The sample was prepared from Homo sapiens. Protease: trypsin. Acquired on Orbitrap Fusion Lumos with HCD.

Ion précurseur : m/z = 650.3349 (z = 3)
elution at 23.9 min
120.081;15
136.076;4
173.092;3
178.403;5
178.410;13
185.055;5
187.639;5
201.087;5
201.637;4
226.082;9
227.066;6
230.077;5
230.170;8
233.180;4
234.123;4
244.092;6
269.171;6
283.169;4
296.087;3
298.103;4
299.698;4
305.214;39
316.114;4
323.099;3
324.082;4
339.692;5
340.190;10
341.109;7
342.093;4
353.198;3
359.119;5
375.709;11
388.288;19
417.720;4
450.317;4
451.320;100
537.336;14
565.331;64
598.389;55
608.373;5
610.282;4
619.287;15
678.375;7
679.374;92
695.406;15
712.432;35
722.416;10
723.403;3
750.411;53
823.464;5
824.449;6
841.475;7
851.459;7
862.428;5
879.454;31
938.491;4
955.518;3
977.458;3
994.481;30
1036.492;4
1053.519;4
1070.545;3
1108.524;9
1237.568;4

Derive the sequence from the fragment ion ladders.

The precursor sits at m/z 650.3349 with charge 3+, so the neutral mass is 1947.983 Da.

y fragments, read from the C-terminus, starting with one water and one proton (19.018):
y1 451.320: +432.302 = K(+304.21)
y2 598.389: +147.069 = F
y3 712.432: +114.043 = N
y4 841.475: +129.043 = E
y5 955.518: +114.043 = N
y6 1070.545: +115.027 = D
MH+ exceeds the last y ion by 878.45, corresponding to residues left unassigned

Stepping through the b ions from the N-terminus, beginning from a proton (1.007):
b2 565.331: +564.324 = a gap, perhaps L/I + M(+15.99), or P + Y, after taking off the terminal +304.21
b3 679.374: +114.043 = N
b4 750.411: +71.037 = A
b5 879.454: +129.043 = E
b6 994.481: +115.027 = D
b7 1108.524: +114.043 = N
b8 1237.568: +129.044 = E
From the last b ion to the whole peptide (MH+ - H2O): 693.41 = residues left unassigned

That gives [gap 564.324]NAEDNENFK[TMTpro]; these steps do not settle the rest.

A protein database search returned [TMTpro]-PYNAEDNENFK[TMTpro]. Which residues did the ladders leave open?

Gap 564.324 -> [TMTpro]-PY (564.323)
Total: 1947.982 Da calculated, 1947.983 Da from the precursor.

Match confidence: confident
Peak annotations: y1 = 451.320, b3 = 679.374, b2 = 565.331, y2 = 598.389, b4 = 750.411, tag ion = 305.214, y3 = 712.432, b5 = 879.454, b6 = 994.481, y3-NH3 = 695.406, Imm-F = 120.081, a2 = 537.336, a4 = 722.416, b7 = 1108.524, internal-NE-H2O = 226.082, y4 = 841.475, a5 = 851.459, internal-EDN-H2O = 341.109, y4-NH3 = 824.449, internal-NE = 244.092, internal-DN = 230.077, internal-AE = 201.087, b5-NH3 = 862.428, internal-EDN = 359.119, y4-H2O = 823.464, y6-NH3 = 1053.519, y2++ = 299.698, internal-AED-H2O = 298.103, Imm-Y = 136.076, b8 = 1237.568, internal-AED = 316.114, y5-NH3 = 938.491, b6-NH3 = 977.458, y5 = 955.518, y6 = 1070.545, internal-AE-CO = 173.092